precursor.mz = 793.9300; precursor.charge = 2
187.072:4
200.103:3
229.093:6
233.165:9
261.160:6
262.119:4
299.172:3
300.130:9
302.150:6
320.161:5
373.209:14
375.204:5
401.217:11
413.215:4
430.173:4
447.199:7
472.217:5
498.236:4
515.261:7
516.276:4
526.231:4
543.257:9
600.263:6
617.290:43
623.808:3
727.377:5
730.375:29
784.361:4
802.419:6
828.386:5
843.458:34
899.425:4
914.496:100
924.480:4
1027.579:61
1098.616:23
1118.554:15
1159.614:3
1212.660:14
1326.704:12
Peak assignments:
* 617.29 = y5
* 730.38 = y6 +L
* 843.46 = y7 +L
* 914.50 = y8 +A
* 1027.58 = y9 +I
* 1098.62 = y10 +A
* 1212.66 = y11 +N
* 1326.70 = y12 +N
* 261.16 = b2 +IF
* 375.20 = b3 +N
* 600.26 = y5-NH3
* 472.22 = b4-NH3
* 543.26 = b5-NH3
* 727.38 = b7-NH3
* 233.17 = a2
* 229.09 = internal-NN
* 262.12 = internal-FN
* 299.17 = internal-NAI
* 300.13 = internal-NNA
* 413.22 = internal-NNAI
* 447.20 = internal-FNNA
Potential peptides: {"IFNNAIALLPETDR": "high"}
Modified residues: none; Formula: C71H115N19O22; Precursor mass error: -0.6 ppm; Intensity explained: 78%; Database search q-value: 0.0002; Protein: ATP-dependent RNA helicase DOB1 (MTR4, P47047); Organism: Saccharomyces cerevisiae; Neutral mass: 1585.845 Da; Stretches of unproven order: I1-F2, P10-R14

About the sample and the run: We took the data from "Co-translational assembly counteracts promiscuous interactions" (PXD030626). Source organism: Saccharomyces cerevisiae. Strep-Tactin affinity pull-down eluates reduced (TCEP), alkylated (IAA), S-trap tryptic digestion, OASIS desalting; nano-LC C18 (50 cm) 90 min gradient, data-dependent HCD on Orbitrap Fusion Lumos. Sample details: material: affinity pull-down eluate. Digestion was done with trypsin. The experiment used Orbitrap Fusion Lumos as its mass spectrometer. Charge deconvolution was applied to those fragments whose charge was readable.